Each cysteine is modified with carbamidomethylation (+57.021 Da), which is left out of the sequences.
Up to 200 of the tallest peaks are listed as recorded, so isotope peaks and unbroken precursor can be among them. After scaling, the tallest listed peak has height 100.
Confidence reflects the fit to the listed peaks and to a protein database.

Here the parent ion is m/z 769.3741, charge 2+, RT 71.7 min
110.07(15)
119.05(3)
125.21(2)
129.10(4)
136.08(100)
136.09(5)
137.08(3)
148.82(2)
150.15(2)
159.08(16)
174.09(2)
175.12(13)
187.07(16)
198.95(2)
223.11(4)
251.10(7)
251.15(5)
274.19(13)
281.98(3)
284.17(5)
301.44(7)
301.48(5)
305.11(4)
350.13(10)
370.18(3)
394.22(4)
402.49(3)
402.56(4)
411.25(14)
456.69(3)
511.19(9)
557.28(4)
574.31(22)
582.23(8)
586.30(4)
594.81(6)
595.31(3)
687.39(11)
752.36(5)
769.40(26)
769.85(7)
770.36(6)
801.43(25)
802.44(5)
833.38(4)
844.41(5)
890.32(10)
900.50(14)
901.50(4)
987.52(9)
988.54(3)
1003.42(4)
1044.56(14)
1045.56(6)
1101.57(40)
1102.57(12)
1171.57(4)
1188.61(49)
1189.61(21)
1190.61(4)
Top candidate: DAYSGGSVNLYHVR - very high
Mods: none; Chemical formula: C67H100N20O22; Explained intensity: 75%; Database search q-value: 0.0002; Residues the ladder does not order: D1-A2
Fragment assignments: 110.07: immonium H; 136.08: immonium Y; 137.08: immonium Y isotope; 159.08: a2+; 175.12: y1+; 187.07: b2+; 223.11: int YS-CO; 251.10: int YS; 274.19: y2+; 350.13: b3+; 394.22: y3-NH3+; 411.25: y3+; 557.28: y4-NH3+; 574.31: y4+; 586.30: y11-NH3++; 594.81: y11++; 595.31: y11++ isotope; 687.39: y5+; 801.43: y6+; 802.44: y6+ isotope; 900.50: y7+; 987.52: y8+; 1044.56: y9+; 1045.56: y9+ isotope; 1101.57: y10+; 1102.57: y10+ isotope; 1171.57: y11-NH3+; 1188.61: y11+; 1189.61: y11+ isotope; 1190.61: y11+ 2nd isotope

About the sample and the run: In terms of species, the sample is from Sus scrofa domesticus. For digestion, trypsin was used. Tandem mass spectra were obtained on Q Exactive HF by means of HCD fragmentation.